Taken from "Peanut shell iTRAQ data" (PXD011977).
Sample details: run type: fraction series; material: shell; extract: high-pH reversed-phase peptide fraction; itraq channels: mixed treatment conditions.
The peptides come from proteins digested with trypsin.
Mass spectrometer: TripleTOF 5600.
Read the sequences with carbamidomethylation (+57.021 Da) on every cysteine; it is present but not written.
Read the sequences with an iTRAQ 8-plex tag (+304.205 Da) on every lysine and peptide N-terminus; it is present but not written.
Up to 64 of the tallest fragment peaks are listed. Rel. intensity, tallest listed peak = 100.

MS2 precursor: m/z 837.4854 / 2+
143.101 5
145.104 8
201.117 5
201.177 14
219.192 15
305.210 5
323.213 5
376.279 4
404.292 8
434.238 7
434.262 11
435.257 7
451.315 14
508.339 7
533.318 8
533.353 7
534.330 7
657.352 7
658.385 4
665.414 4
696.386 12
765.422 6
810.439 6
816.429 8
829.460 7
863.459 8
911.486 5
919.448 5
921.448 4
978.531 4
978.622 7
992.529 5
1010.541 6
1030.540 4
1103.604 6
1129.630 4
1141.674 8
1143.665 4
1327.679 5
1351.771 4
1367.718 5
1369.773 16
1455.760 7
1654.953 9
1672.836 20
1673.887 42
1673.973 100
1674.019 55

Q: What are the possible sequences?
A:
1. EVYGGTVGVGK: confident

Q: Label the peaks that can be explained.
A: p (1673.973), y1 (451.315), b3 (696.386), b1 (434.262), y9 (1141.674), b2 (533.318), y2 (508.339), b5 (810.439), b7 (1010.541), intact tag (305.210), b6 (911.486), b7-H2O (992.529)

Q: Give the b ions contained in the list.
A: b1, b2, b3, b5, b6 and b7.